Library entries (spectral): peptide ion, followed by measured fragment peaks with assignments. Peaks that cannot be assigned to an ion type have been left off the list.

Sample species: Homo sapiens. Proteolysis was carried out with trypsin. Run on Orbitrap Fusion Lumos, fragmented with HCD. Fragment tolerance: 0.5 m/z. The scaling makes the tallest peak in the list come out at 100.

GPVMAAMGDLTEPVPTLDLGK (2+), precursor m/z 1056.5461
204.1	10	y2
226.2	12	a3
254.2	18	b3
317.2	11	y3
357.2	9	a4
385.1	13	b4
432.2	18	y4
456.3	14	b5
499.3	9	a6
527.2	22	b6
545.3	11	y5
658.3	12	b7
725.4	11	y7-H2O
743.4	100	y7
744.4	43	y7 M+1
830.4	8	b9
939.6	59	y9
940.6	41	y9 M+1
943.5	7	b10
1050.5	8	y10-H2O
1051.5	11	y10-NH3
1068.7	16	y10
1069.6	11	y10 M+1
1155.5	7	b12-H2O
1169.7	27	y11
1170.6	21	y11 M+1
1282.8	17	y12
1283.7	16	y12 M+1
1397.8	10	y13
1398.8	8	y13 M+1
1454.8	36	y14
1455.8	41	y14 M+1
1585.8	17	y15
1656.9	11	y16
1727.9	8	y17
Confidence in the match: 0.90

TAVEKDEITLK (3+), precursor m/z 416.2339
129.1	57	y1-H2O
145.1	100	a2
147.2	43	y1
173.1	36	b2
242.1	12	y2-H2O
244.1	8	a3
260.2	15	y2
361.2	30	y3
362.2	7	y3 M+1
424.0	25	y7^2
456.3	8	y4-H2O
474.3	20	y4
475.3	6	y4 M+1
479.4	31	y8-H2O^2
488.3	13	y8^2
538.1	23	y9^2
573.5	17	y10^2
603.4	12	y5
700.3	27	y6-H2O
701.4	11	y6-H2O M+1
718.4	41	y6
719.4	17	y6 M+1
846.5	35	y7
847.6	15	y7 M+1
975.5	20	y8
976.5	11	y8 M+1
Confidence in the match: 0.99